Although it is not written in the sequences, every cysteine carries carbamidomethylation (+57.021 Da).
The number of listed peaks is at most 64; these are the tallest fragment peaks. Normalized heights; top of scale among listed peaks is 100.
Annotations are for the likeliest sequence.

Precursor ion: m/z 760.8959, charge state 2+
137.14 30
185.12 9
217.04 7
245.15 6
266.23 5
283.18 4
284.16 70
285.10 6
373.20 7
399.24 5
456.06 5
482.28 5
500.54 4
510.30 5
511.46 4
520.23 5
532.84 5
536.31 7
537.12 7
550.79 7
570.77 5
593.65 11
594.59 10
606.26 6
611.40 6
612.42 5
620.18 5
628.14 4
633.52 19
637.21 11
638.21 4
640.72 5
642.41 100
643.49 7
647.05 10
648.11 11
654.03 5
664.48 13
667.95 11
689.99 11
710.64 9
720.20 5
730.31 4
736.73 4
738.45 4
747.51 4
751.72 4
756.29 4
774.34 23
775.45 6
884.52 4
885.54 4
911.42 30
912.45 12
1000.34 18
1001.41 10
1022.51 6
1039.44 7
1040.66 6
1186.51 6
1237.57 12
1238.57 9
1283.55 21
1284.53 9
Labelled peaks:
185.12 → y1+
266.23 → y2-H2O+
284.16 → y2+
399.24 → y3+
482.28 → b4+
520.23 → y8++
536.31 → y4+
593.65 → y9++
620.18 → y5-NH3+
633.52 → y10-H2O++
637.21 → y5+
638.21 → y5+ isotope
642.41 → y10++
710.64 → y11++
730.31 → b6-NH3+
747.51 → b6+
756.29 → y6-H2O+
774.34 → y6+
775.45 → y6+ isotope
884.52 → b7+
911.42 → y7+
912.45 → y7+ isotope
1022.51 → y8-NH3+
1039.44 → y8+
1186.51 → y9+
1237.57 → b10+
1238.57 → b10+ isotope
1283.55 → y10+
1284.53 → y10+ isotope
Call: TK[+8.0142]PFQHHTHDVR[+10.0083], 99%
Modified residues: a heavy SILAC label on K2 and a heavy SILAC label on R12 | Calculated monoisotopic mass: 1519.7763 Da | Explained intensity: 62% | Bond coverage: 11 of 11 | Protein: U3 small nucleolar RNA-associated protein 4 homolog (UTP4, Q969X6) | Location: 280-291

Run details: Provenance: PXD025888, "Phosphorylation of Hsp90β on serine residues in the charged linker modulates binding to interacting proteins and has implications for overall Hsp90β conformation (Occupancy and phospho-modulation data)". The sample is from Homo sapiens. Mass spectrometer: Orbitrap Fusion. Expect fragment mass errors of up to 0.5 m/z.